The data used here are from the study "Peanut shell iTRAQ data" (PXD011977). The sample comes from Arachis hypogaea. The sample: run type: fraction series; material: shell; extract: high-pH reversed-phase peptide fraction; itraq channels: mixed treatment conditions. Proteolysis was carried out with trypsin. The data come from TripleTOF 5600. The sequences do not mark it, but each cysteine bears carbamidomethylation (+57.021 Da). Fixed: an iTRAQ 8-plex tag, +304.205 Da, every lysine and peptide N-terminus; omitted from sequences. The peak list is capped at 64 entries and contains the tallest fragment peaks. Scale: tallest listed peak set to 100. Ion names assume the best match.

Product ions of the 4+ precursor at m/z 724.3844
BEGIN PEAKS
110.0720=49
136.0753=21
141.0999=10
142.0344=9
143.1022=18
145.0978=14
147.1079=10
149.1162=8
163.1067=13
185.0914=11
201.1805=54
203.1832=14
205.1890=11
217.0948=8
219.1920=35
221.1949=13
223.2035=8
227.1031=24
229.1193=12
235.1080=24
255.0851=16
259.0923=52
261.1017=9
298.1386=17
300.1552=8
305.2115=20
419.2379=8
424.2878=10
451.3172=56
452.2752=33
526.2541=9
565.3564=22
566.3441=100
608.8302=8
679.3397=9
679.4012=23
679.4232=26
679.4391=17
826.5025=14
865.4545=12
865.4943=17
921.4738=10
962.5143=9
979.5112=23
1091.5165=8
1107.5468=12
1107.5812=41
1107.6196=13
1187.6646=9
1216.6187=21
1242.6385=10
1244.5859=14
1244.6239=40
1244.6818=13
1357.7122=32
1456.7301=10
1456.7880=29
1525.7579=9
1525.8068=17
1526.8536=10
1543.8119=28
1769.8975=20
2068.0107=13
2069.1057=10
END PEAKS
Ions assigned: 451.3172 = y1, 566.3441 = y2, 679.4232 = y3, 826.5025 = y4, 452.2752 = b1, 565.3564 = b2, 679.4012 = b3, 979.5112 = b6, 1107.5812 = b7, 1244.6239 = b8, 1357.7122 = b9, 1456.7880 = b10, 1543.8119 = b11, 1769.8975 = b13, 1107.6196 = y7-H2O, 1525.8068 = b11-H2O, 424.2878 = a1, 185.0914 = SP internal, 227.1031 = PE internal, 229.1193 = ID internal, 298.1386 = PEA internal, 300.1552 = AID internal, 110.0720 = immonium H, 305.2115 = intact tag
What it could be:
1. FINADNQHLVSPEAIDFLDK - 0.99
Theoretical neutral mass: 2893.5435 Da
Intensity explained: 53%
Cleavages seen: 14 of 19
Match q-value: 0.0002
Precursor neutral mass: 2893.508 Da
Order taken from the database: A4-N6, P12-E13, A14-D16